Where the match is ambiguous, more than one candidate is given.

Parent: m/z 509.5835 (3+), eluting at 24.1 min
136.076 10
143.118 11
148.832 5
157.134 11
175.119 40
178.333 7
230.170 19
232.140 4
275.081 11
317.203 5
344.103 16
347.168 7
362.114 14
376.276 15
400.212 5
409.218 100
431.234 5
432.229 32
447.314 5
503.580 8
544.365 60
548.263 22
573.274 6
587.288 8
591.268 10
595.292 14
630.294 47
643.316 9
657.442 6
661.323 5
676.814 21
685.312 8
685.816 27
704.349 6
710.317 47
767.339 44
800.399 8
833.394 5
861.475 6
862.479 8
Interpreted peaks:
136.08 → immonium Y
175.12 → y1+
230.17 → tag ion
317.20 → b1+
347.17 → y3+
400.21 → y8-H2O++
409.22 → y8++
432.23 → b2+
503.58 → precursor-H2O+++
548.26 → y10++
573.27 → y5-NH3+
595.29 → b3+
630.29 → y6-NH3+
676.81 → b11++
710.32 → b4+
767.34 → b5+
800.40 → y8-NH3+
Putative peptide: [TMT6plex]-SDYDGIGSRGDR (confidence 99%)
Mods: a TMT 6/10/11-plex tag on the N-terminus
Chemical formula: C59[13C]4H100N19[15N]O24
Mass error: -2.4 ppm
Matched intensity: 62%
Bond coverage: 7 of 11
Protein's organism: Homo sapiens
Precursor neutral mass: 1525.729 Da
Order not shown by the fragments: I6-R9, G10-D11

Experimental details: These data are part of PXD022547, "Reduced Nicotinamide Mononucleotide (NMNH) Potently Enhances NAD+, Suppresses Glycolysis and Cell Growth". Derived from Homo sapiens. Experimental condition: material: cultured cells. Proteins were digested with trypsin. Note that the data were acquired on Orbitrap Fusion Lumos with HCD fragmentation.